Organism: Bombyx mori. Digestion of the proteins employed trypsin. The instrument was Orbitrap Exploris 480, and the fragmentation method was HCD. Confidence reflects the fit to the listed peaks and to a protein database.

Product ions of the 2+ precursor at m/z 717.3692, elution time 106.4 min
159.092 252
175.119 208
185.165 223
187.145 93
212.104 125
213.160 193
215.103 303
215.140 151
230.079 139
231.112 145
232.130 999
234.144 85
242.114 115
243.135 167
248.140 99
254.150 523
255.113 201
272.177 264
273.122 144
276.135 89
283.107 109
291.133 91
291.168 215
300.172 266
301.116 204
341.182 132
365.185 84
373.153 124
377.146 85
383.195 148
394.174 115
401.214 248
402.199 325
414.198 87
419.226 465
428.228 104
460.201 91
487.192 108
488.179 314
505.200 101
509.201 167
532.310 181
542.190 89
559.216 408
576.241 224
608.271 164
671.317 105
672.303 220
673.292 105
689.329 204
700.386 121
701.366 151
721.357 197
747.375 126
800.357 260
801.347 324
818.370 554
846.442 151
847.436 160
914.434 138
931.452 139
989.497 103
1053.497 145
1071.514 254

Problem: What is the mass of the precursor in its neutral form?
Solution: The value is 1432.724 Da, the product of (m/z − 1.00728) and 2.

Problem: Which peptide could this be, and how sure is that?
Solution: QFNDALELGTIVN 0.99

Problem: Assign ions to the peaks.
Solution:
215.10 y2-NH3
232.13 y2
248.14 a2
276.14 b2
301.12 int. NDA
373.15 b3-NH3
377.15 int. FND
414.20 int. NDAL
487.19 b4-H2O
488.18 b4-NH3
505.20 b4
559.22 b5-NH3
576.24 b5
671.32 b6-H2O
672.30 b6-NH3
689.33 b6
800.36 b7-H2O
801.35 b7-NH3
818.37 b7
914.43 b8-NH3
931.45 b8
1071.51 b10-H2O

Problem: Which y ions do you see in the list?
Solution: y2.

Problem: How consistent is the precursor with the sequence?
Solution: With a calculated m/z of 717.3672, the error comes to +2.8 ppm.

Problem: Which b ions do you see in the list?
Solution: b2, b4, b5, b6, b7 and b8.

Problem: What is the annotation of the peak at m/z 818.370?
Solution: Peak m/z 818.370 -> b7: the first 7 residues (QFNDALE), charge 1+.